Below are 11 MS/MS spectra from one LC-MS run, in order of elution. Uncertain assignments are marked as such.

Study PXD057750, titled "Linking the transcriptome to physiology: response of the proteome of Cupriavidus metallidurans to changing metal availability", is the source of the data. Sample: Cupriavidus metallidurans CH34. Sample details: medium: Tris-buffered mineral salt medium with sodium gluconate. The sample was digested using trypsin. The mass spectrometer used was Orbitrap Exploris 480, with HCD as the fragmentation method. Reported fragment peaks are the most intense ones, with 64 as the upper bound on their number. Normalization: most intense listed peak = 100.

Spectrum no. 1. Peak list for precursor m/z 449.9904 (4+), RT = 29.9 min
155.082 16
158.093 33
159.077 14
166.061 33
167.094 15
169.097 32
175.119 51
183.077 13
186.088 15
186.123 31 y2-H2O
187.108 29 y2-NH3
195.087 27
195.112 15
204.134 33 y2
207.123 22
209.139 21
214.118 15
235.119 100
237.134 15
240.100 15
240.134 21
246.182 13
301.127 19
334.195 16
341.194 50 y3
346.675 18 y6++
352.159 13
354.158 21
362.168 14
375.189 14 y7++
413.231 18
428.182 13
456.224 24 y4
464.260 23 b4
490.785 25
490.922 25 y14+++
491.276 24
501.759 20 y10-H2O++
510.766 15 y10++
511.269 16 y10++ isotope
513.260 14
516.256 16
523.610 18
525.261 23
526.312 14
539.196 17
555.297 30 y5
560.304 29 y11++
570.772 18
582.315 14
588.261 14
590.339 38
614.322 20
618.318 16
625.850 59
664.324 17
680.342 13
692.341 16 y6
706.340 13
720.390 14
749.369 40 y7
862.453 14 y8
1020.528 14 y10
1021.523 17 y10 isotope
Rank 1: TKPHVN[Deamidated]VGTIGHVDHGK - fairly high
Precursor error: -0.2 ppm
Bond coverage: 11 of 16
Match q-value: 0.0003
Protein: Elongation factor Tu (tuf1, Q1LI13)
Location: 9-25
Order not fixed by the main ion series: T1-P3, V5-N6, G8-T9, G16-K17

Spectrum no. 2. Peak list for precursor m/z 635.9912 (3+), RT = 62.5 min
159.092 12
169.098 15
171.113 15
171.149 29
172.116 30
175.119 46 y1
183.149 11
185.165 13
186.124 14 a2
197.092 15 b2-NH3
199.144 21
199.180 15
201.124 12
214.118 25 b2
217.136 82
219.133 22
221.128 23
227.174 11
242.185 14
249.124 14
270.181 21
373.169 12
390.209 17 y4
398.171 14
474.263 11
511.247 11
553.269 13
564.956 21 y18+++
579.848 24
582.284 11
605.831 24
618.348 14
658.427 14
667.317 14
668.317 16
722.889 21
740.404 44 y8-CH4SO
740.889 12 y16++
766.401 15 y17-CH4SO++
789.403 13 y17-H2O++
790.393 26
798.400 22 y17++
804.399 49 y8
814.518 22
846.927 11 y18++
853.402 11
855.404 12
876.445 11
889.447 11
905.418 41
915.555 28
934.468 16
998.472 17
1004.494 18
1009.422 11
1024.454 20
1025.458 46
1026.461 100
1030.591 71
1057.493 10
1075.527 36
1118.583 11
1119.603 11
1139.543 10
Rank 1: VNPN[Deamidated]GGAIALGHPLGM[Oxidation]SGAR - medium

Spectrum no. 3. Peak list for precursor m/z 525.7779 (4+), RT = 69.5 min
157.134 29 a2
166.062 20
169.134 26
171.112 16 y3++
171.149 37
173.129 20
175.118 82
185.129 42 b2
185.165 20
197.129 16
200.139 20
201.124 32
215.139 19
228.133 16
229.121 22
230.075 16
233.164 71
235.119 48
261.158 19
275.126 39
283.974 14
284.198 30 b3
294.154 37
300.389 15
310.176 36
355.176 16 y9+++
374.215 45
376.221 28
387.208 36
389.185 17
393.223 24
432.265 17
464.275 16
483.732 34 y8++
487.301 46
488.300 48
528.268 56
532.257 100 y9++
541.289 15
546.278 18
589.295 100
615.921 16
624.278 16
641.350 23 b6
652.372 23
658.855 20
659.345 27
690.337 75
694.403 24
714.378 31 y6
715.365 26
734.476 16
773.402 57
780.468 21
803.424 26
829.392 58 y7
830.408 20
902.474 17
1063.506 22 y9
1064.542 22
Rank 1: IAVIEDVTPVPHN[Deamidated]GC[Carbamidomethyl]RPPK - fairly high
Precursor error: -0.4 ppm
Bond coverage: 8 of 18
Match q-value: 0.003
Protein: Small ribosomal subunit protein uS11 (rpsK, Q1LI61)
Location: 111-129
Order not fixed by the main ion series: I1-A2, I4-D6, V7-V10, G14-R16, P17-K19

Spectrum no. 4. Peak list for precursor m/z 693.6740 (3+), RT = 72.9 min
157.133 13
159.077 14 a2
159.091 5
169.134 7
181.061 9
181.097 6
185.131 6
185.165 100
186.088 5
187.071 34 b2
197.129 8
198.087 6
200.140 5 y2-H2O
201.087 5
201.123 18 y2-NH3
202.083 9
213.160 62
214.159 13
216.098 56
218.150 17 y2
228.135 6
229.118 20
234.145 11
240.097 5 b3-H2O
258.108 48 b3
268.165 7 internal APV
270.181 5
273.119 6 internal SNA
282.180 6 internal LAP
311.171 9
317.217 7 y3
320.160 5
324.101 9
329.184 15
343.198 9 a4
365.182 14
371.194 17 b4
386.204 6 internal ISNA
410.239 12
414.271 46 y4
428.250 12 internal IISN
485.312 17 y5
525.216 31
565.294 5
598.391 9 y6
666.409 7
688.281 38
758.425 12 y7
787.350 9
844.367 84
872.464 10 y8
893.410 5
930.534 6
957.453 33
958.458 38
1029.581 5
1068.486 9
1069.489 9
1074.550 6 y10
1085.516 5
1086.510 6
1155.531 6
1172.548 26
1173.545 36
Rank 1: GEAIISNASC[Carbamidomethyl]TTNC[Carbamidomethyl]LAPVAK selected as M+2 - high
Bond coverage: 11 of 19
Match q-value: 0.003
Protein: Glyceraldehyde-3-phosphate dehydrogenase (cbbG2, Q1LJ24)
Location: 142-161
Order not fixed by the main ion series: G1-E2, I5-C10, A19-K20

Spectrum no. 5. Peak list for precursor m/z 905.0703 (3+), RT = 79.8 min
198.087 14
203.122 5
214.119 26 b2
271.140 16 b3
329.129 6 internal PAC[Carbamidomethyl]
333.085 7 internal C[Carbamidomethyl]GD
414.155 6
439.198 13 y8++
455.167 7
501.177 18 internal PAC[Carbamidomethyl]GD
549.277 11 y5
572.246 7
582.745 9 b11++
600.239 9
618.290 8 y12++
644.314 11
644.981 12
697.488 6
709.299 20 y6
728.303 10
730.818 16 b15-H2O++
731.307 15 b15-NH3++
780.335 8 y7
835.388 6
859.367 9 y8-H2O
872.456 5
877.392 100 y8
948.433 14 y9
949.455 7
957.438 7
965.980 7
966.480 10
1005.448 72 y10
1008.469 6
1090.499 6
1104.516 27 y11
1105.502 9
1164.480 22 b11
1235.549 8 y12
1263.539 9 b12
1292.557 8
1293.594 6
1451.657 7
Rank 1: NVGSFDKN[Deamidated]DDAVGTGMVGAPAC[Carbamidomethyl]GDVMK - fairly high
Precursor error: +2.3 ppm
Bond coverage: 12 of 26
Protein: Iron-sulfur cluster assembly scaffold protein IscU (iscU, Q1LPL4)
Location: 16-42
Order not fixed by the main ion series: N1-V2, S4-A11, G13-G15, G23-K27

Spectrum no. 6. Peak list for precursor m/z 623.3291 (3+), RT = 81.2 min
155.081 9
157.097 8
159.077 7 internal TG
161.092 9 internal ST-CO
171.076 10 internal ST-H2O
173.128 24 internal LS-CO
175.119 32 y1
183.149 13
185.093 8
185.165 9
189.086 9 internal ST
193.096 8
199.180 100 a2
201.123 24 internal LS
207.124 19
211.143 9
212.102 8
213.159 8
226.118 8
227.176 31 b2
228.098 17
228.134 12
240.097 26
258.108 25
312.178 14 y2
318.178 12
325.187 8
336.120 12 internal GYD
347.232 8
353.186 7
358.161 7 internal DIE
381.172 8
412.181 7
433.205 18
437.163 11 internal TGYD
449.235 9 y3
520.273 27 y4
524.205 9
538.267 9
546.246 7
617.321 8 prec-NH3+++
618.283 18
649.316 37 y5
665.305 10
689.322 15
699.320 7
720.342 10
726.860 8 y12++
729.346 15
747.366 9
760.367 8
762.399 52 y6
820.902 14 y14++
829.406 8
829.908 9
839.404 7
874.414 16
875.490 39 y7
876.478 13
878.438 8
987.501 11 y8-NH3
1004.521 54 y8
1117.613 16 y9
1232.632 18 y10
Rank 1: LLSTGYDIEIIEAHHR selected as M+1 - high
Bond coverage: 12 of 15
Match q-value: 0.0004
Protein: 4-hydroxy-tetrahydrodipicolinate reductase (dapB, Q1LJ29)
Location: 140-155
Order not fixed by the main ion series: S3-T4, G5-Y6

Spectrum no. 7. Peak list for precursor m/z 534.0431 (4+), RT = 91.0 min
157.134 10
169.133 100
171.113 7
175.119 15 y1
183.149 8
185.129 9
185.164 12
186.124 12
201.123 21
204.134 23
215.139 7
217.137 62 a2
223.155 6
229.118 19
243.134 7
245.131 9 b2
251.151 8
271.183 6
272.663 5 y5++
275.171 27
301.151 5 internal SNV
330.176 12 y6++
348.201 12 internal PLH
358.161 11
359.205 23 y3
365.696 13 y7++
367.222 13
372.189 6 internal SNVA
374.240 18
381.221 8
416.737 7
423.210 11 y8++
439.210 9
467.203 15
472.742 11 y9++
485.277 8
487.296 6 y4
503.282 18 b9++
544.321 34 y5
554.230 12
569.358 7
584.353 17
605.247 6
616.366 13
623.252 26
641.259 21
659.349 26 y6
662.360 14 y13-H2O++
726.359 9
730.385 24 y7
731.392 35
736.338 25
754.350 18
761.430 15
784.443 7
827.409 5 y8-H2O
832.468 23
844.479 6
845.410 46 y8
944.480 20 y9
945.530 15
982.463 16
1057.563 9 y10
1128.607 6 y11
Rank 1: LMPLHISNVALVDAN[Deamidated]GKPSR - high
Precursor error: +1.0 ppm
Bond coverage: 11 of 19
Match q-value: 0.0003
Protein: Large ribosomal subunit protein uL24 (rplX, Q1LI48)
Location: 60-79
Order not fixed by the main ion series: L1-M2, P3-V9, P18-S19

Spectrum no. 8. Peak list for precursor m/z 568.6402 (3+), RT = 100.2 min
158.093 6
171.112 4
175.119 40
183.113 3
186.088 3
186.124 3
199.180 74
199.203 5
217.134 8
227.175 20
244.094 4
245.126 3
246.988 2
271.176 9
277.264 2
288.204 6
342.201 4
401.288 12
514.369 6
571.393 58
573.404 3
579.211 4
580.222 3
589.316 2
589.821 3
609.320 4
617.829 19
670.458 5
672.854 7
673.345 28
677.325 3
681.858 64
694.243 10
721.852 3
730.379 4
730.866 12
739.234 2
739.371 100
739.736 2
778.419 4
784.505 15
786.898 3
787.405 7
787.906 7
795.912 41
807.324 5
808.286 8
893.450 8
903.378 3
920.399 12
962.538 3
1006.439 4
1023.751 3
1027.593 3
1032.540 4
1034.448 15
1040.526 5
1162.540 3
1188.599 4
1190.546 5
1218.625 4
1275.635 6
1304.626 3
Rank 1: no reliable match

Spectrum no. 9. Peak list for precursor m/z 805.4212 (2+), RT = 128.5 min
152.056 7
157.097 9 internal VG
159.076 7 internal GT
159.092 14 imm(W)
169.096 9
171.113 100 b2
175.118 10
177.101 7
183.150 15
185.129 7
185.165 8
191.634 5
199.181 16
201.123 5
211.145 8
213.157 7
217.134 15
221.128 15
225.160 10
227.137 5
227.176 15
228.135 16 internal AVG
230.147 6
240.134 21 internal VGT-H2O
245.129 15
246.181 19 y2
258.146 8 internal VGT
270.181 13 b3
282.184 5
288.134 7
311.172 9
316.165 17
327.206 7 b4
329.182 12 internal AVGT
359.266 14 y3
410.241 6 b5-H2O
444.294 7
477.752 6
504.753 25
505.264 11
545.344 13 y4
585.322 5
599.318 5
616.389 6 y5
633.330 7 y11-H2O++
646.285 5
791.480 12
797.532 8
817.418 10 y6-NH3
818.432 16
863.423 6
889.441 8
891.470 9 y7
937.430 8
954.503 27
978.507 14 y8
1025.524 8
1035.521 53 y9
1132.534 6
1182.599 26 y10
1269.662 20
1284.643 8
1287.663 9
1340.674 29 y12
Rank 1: VAVGTFGSGW[Dioxidation]AWLVK - fairly high
Precursor error: -1.4 ppm
Bond coverage: 11 of 14
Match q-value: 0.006
Protein: Superoxide dismutase (sodB, Q1LR01)
Location: 114-128
Order not fixed by the main ion series: V1-A2, G9-W10, V14-K15

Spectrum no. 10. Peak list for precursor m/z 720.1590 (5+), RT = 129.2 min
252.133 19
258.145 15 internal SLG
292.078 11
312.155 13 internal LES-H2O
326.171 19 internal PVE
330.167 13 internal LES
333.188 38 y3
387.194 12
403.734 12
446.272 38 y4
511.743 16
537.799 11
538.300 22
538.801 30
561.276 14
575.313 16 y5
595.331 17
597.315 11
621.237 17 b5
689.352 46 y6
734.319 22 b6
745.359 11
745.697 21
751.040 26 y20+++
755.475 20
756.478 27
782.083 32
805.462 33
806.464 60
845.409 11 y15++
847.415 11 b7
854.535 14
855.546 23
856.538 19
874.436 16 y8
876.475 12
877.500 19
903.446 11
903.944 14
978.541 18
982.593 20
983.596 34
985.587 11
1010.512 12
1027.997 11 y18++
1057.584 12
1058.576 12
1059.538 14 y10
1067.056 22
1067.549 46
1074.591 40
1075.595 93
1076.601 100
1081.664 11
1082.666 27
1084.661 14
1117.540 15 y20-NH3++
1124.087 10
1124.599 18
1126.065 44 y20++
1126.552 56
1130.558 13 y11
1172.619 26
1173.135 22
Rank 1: SEMC[Carbamidomethyl]LILESLGIPVEVHHH[Carbamidomethyl]EVAGQGQNEIGTR - very low; or SEMC[Carbamidomethyl]LILESLGIPVEVHH[Carbamidomethyl]HEVAGQGQNEIGTR - very low
The doubt is over which residue is modified.

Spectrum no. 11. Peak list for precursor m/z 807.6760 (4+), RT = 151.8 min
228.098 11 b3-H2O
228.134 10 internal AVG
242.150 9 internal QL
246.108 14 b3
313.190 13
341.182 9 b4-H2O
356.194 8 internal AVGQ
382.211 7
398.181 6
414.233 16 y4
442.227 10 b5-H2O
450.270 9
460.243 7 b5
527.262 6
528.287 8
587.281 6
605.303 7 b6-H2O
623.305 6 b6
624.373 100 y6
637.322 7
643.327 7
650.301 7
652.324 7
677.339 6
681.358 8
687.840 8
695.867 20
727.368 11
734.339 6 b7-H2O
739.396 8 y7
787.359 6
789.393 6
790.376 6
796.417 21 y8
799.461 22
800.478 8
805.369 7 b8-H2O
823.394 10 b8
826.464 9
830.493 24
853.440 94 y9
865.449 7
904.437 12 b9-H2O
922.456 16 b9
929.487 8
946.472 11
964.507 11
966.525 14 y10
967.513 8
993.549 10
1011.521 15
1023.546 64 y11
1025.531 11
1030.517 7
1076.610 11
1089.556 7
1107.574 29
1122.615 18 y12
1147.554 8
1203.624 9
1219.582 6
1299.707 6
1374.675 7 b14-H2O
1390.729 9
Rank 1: SGTLTYEAVGQLTALGLGQSSAVGIGGDPIN[Ammonia-loss]GLK - low